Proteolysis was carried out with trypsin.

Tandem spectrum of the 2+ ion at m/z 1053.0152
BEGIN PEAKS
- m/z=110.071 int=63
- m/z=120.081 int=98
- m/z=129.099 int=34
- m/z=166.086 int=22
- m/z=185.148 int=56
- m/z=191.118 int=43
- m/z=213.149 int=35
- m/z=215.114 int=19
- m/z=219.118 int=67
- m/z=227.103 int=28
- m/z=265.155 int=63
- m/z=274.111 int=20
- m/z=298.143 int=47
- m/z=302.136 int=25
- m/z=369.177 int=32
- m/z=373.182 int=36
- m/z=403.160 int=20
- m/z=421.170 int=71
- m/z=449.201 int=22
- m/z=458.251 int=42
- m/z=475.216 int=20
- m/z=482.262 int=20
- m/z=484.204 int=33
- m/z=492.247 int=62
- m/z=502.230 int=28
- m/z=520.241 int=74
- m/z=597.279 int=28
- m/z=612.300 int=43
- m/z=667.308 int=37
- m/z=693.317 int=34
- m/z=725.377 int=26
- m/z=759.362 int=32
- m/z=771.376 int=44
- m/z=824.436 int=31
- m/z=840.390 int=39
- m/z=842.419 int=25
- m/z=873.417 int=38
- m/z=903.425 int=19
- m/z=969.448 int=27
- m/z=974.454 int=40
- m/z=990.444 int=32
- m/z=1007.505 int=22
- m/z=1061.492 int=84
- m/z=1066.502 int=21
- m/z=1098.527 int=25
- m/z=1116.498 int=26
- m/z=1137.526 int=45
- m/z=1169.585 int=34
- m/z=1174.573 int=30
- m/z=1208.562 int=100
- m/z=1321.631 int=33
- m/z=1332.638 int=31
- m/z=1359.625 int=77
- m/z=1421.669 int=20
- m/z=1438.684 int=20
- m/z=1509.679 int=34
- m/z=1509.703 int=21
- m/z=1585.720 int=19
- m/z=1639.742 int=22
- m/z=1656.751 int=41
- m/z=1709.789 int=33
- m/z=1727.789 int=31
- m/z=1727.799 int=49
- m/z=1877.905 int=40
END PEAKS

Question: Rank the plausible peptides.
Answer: FASDVFSTNFKDPEAAIVF
Posterior probability: 0.99
Other possibilities: -

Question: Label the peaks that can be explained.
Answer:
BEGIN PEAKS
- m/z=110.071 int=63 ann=unassigned
- m/z=120.081 int=98 ann=Imm-F
- m/z=129.099 int=34 ann=unassigned
- m/z=166.086 int=22 ann=y1
- m/z=185.148 int=56 ann=unassigned
- m/z=191.118 int=43 ann=a2
- m/z=213.149 int=35 ann=unassigned
- m/z=215.114 int=19 ann=unassigned
- m/z=219.118 int=67 ann=unassigned
- m/z=227.103 int=28 ann=unassigned
- m/z=265.155 int=63 ann=y2
- m/z=274.111 int=20 ann=unassigned
- m/z=298.143 int=47 ann=unassigned
- m/z=302.136 int=25 ann=internal SDV
- m/z=369.177 int=32 ann=internal PEAA
- m/z=373.182 int=36 ann=unassigned
- m/z=403.160 int=20 ann=b4-H2O
- m/z=421.170 int=71 ann=b4
- m/z=449.201 int=22 ann=internal SDVF
- m/z=458.251 int=42 ann=unassigned
- m/z=475.216 int=20 ann=unassigned
- m/z=482.262 int=20 ann=internal PEAAI
- m/z=484.204 int=33 ann=unassigned
- m/z=492.247 int=62 ann=a5
- m/z=502.230 int=28 ann=b5-H2O
- m/z=520.241 int=74 ann=b5
- m/z=597.279 int=28 ann=unassigned
- m/z=612.300 int=43 ann=unassigned
- m/z=667.308 int=37 ann=b6
- m/z=693.317 int=34 ann=unassigned
- m/z=725.377 int=26 ann=unassigned
- m/z=759.362 int=32 ann=unassigned
- m/z=771.376 int=44 ann=unassigned
- m/z=824.436 int=31 ann=unassigned
- m/z=840.390 int=39 ann=unassigned
- m/z=842.419 int=25 ann=unassigned
- m/z=873.417 int=38 ann=unassigned
- m/z=903.425 int=19 ann=unassigned
- m/z=969.448 int=27 ann=unassigned
- m/z=974.454 int=40 ann=unassigned
- m/z=990.444 int=32 ann=unassigned
- m/z=1007.505 int=22 ann=unassigned
- m/z=1061.492 int=84 ann=unassigned
- m/z=1066.502 int=21 ann=unassigned
- m/z=1098.527 int=25 ann=unassigned
- m/z=1116.498 int=26 ann=b10
- m/z=1137.526 int=45 ann=unassigned
- m/z=1169.585 int=34 ann=unassigned
- m/z=1174.573 int=30 ann=unassigned
- m/z=1208.562 int=100 ann=unassigned
- m/z=1321.631 int=33 ann=unassigned
- m/z=1332.638 int=31 ann=unassigned
- m/z=1359.625 int=77 ann=b12
- m/z=1421.669 int=20 ann=unassigned
- m/z=1438.684 int=20 ann=unassigned
- m/z=1509.679 int=34 ann=unassigned
- m/z=1509.703 int=21 ann=unassigned
- m/z=1585.720 int=19 ann=b14
- m/z=1639.742 int=22 ann=b15-NH3
- m/z=1656.751 int=41 ann=b15
- m/z=1709.789 int=33 ann=b16-H2O
- m/z=1727.789 int=31 ann=b16
- m/z=1727.799 int=49 ann=unassigned
- m/z=1877.905 int=40 ann=unassigned
END PEAKS